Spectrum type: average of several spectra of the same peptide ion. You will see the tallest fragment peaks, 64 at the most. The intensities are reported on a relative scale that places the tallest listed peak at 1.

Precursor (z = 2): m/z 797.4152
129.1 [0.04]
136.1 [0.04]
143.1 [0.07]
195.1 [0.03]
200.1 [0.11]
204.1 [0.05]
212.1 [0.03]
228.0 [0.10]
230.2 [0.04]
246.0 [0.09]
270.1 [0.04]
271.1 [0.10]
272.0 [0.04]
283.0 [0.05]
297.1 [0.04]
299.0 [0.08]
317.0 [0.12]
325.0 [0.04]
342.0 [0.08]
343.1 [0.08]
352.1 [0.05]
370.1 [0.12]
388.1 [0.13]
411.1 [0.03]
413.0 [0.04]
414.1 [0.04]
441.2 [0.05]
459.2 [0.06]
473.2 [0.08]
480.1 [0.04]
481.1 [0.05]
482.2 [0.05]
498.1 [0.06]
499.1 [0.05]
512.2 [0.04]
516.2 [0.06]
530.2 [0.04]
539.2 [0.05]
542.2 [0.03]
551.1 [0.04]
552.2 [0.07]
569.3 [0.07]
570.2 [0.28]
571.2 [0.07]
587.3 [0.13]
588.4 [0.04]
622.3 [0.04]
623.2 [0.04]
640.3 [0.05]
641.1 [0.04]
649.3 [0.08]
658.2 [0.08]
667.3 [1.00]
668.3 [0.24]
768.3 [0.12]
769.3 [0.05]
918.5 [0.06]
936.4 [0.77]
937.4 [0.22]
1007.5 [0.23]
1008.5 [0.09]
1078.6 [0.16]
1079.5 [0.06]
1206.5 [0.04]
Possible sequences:
#1 SSAAAQAAPATPPPATGK (confidence 0.99)
Monoisotopic mass: 1592.8158 Da | Bonds covered: 10 of 17 | Protein's organism: Zea mays | Order taken from the database: S1-A3, P9-A10, P14-T16, G17-K18
Assigned peaks: 204.1 y2; 473.2 y5; 667.3 y7; 768.3 y8; 936.4 y10; 1007.5 y11; 1078.6 y12; 1206.5 y13; 246.0 b3; 317.0 b4; 388.1 b5; 516.2 b6; 587.3 b7; 658.2 b8; 129.1 y1-H2O; 552.2 y6-H2O; 649.3 y7-H2O; 228.0 b3-H2O; 299.0 b4-H2O; 370.1 b5-H2O; 498.1 b6-H2O; 569.3 b7-H2O; 640.3 b8-H2O; 570.2 y6 or b7-NH3; 588.4 b7 iso1; 668.3 y7 iso1; 769.3 y8 iso1; 937.4 y10 iso1; 1008.5 y11 iso1; 1079.5 y12 iso1

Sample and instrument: Species sampled: Zea mays. Fragmentation | HCD. The fragment scans are low resolution (about ±0.5 m/z).